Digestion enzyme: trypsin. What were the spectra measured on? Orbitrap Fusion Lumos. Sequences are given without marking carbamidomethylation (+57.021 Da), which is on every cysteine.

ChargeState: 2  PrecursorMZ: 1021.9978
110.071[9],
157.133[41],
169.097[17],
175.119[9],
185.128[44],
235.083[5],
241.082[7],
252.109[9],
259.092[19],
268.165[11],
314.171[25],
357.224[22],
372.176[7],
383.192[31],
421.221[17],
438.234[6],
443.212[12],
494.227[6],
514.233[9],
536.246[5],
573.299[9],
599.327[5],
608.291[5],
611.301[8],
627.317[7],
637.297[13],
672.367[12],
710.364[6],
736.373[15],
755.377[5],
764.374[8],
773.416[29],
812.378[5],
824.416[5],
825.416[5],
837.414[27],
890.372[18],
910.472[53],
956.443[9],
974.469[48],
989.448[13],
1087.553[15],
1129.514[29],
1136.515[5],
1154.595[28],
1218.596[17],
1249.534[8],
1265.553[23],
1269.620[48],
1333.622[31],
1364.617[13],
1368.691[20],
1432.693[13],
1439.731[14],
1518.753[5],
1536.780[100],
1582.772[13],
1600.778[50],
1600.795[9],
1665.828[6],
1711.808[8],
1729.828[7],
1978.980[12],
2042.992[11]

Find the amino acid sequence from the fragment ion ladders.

The uncharged mass of the precursor at m/z 1021.9978 (2+) is 2041.981 Da.

y ions, from the C-terminus, starting at water plus a proton (19.018):
y1 175.119: +156.101 = R
y3 421.221: +246.102 = tentatively M(+15.99) + V, order unknown
y4 536.246: +115.025 = D
y5 637.297: +101.051 = T
y6 736.373: +99.076 = V
y7 837.414: +101.041 = T
y8 974.469: +137.055 = H
y9 1087.553: +113.084 = L/I
y10 1218.596: +131.043 = M
y11 1333.622: +115.026 = D
y12 1432.693: +99.071 = V
y14 1600.778: +168.085 = tentatively A + P, order unknown
y15 1729.828: +129.050 = E
Gap from the last y ion to MH+: 313.16 = unidentified residues

b ladder as read from the N-terminus, with a proton (1.007) as the base:
b2 185.128: +184.121 = tentatively A + L/I, order unknown
b3 314.171: +129.043 = E
b4 443.212: +129.041 = E
b6 611.301: +168.089 = tentatively A + P, order unknown
b7 710.364: +99.063 = V
b9 956.443: +246.079 = tentatively D + M, order unknown

Putting the steps together: [184.121]EE[168.089]VDMLHTVTD[246.102]R. This is not a full sequence. Leu and Ile weigh the same, so both are written L.

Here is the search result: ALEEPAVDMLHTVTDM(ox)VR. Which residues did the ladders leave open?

- AL: calculated 184.121, observed 184.121
- PA: calculated 168.090, observed 168.089
- M(ox)V: calculated 246.104, observed 246.102
Its calculated mass is 2041.981 Da, and the precursor gives 2041.981.

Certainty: near certain, 99%
Peak identities: 110.071 (imm(H)), 157.133 (a2), 169.097 (PA internal), 175.119 (y1), 185.128 (b2), 241.082 (EE-H2O internal), 259.092 (EE internal), 268.165 (PAV internal), 314.171 (b3), 357.224 (y3-CH4SO), 372.176 (LEE internal), 383.192 (PAVD internal), 421.221 (y3), 443.212 (b4), 514.233 (PAVDM internal), 536.246 (y4), 573.299 (y5-CH4SO), 611.301 (b6), 627.317 (PAVDML internal), 637.297 (y5), 672.367 (y6-CH4SO), 710.364 (b7), 736.373 (y6), 773.416 (y7-CH4SO), 837.414 (y7), 910.472 (y8-CH4SO), 956.443 (b9), 974.469 (y8), 1087.553 (y9), 1154.595 (y10-CH4SO), 1218.596 (y10), 1269.620 (y11-CH4SO), 1333.622 (y11), 1368.691 (y12-CH4SO), 1432.693 (y12), 1439.731 (y13-CH4SO), 1536.780 (y14-CH4SO), 1582.772 (y14-H2O), 1600.778 (y14), 1665.828 (y15-CH4SO), 1711.808 (y15-H2O), 1729.828 (y15), 2042.992 (prec)